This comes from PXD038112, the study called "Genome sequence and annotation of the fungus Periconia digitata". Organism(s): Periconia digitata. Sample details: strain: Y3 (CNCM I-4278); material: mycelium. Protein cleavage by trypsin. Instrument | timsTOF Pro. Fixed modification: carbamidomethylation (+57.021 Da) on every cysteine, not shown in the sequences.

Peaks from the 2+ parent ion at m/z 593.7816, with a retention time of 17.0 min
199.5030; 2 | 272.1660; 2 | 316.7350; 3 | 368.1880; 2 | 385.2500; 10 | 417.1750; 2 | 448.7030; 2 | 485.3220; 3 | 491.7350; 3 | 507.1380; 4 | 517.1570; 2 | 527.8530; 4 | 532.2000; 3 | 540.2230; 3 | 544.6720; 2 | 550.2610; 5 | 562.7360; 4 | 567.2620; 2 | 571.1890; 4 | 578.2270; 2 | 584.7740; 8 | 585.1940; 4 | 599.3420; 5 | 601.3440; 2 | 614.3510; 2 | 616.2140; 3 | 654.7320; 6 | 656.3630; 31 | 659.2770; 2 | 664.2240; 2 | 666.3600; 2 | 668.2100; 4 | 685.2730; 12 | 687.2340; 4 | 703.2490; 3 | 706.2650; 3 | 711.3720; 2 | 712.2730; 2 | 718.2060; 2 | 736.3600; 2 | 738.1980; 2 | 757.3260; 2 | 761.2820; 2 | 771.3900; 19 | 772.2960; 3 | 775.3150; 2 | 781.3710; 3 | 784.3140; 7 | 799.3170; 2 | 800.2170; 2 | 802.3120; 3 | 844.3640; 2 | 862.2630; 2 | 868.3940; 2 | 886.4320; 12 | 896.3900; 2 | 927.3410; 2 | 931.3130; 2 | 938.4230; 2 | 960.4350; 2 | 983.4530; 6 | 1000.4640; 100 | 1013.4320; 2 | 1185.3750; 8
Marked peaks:
mz,ion
272.1660,y2
385.2500,y3
599.3420,y5
656.3630,y6
771.3900,y7
886.4320,y8
1000.4640,y9
550.2610,y10^2+
703.2490,b7
802.3120,b8
868.3940,y8-H2O
491.7350,y9-H2O^2+
571.1890,b6-NH3
784.3140,b8-H2O
584.7740,precursor-H2O^2+
Top hit: SVNDDGDVIPR
Estimated probability: 99%
Competing matches: nothing close
Mods: none
Elemental formula: C48H79N15O20
Calculated monoisotopic mass: 1185.5626 Da
Error: -11.7 ppm
Share of listed intensity explained: 60%
Cleavages seen: 9 of 10
From protein: K Homology domain-containing protein (PDIGIT_LOCUS6228, A0A9W4UE15)
Species: Periconia digitata
Specificity: one end was not made by the enzyme